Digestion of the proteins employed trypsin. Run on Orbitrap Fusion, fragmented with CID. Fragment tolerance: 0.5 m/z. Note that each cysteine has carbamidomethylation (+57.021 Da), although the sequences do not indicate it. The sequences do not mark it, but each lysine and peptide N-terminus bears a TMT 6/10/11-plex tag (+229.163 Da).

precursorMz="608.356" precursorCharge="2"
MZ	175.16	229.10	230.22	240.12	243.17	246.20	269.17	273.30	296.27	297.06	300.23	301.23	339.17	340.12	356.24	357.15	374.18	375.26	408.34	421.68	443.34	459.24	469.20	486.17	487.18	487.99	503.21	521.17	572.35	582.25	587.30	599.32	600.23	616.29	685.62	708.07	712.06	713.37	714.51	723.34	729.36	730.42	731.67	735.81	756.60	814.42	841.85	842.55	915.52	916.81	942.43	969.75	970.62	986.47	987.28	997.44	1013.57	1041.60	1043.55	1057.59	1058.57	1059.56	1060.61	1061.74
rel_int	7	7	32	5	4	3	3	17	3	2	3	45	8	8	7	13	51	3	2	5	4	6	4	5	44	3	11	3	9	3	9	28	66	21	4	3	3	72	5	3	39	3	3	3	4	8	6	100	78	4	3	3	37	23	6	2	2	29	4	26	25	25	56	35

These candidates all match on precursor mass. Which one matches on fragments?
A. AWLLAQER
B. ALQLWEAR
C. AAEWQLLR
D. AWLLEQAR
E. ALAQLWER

Answer: D

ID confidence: very high
Annotation:
- 175.16: y(1)
- 246.20: y(2)
- 374.18: y(3)
- 503.21: y(4)
- 616.29: y(5)
- 729.36: y(6)
- 915.52: y(7)
- 301.23: b(1)
- 487.18: b(2)
- 600.23: b(3)
- 713.37: b(4)
- 842.55: b(5)
- 970.62: b(6)
- 1041.60: b(7)
- 229.10: y(2)-NH3
- 357.15: y(3)-NH3
- 486.17: y(4)-NH3
- 469.20: b(2)-H2O
- 582.25: b(3)-H2O
- 273.30: a(1)
- 459.24: a(2)
- 572.35: a(3)
- 814.42: a(5)
- 1013.57: a(7)
- 375.26: y(3) M+1
- 487.99: b(2) M+1
- 714.51: b(4) M+1
- 730.42: y(6) M+1